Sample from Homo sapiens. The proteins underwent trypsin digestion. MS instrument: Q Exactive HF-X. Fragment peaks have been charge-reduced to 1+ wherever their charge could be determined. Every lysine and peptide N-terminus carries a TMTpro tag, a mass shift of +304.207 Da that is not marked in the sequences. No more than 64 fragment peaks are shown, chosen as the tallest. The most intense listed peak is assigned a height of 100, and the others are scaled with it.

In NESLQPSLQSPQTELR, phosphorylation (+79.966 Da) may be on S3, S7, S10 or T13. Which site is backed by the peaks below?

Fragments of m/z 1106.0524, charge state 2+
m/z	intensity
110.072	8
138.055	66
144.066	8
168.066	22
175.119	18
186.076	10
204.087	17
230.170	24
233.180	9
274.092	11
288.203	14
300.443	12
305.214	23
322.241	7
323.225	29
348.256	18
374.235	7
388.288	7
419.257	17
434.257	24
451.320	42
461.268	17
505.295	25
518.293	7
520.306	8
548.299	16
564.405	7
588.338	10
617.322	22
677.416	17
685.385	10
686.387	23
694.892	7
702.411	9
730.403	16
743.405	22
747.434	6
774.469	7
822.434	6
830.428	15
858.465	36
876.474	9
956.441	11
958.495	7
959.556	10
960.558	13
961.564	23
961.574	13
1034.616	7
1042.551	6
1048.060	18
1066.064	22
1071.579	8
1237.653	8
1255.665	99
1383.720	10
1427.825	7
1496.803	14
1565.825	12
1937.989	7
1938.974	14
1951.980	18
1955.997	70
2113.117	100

The modification must be on S3, not on S7, to fit b5 at 956.441, y11 at 1255.665 and y13 at 1496.803. It is S3, and not S10, that fits b5 at 956.441, y11 at 1255.665 and y13 at 1496.803. What is seen for y6 at 743.405, y11 at 1255.665 and y13 at 1496.803 fits S3 and does not fit T13. Result: site S3, NES[Phospho]LQPSLQSPQTELR.

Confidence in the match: 99%
Interpreted peaks: y1 at 175.119, y2 at 288.203, y4 at 518.293, y6 at 743.405, y8 at 958.495, y9 at 1071.579, y11 at 1255.665, y12 at 1383.720, y13 at 1496.803, b1 at 419.257, b2 at 548.299, b5 at 956.441, y11-H2O at 1237.653, y14-H3PO4 at 1565.825, b3-H3PO4 at 617.322, b4-H3PO4 at 730.403, b5-H3PO4 at 858.465, b7-H3PO4 at 1042.551, a2 at 520.306, tag ion at 305.214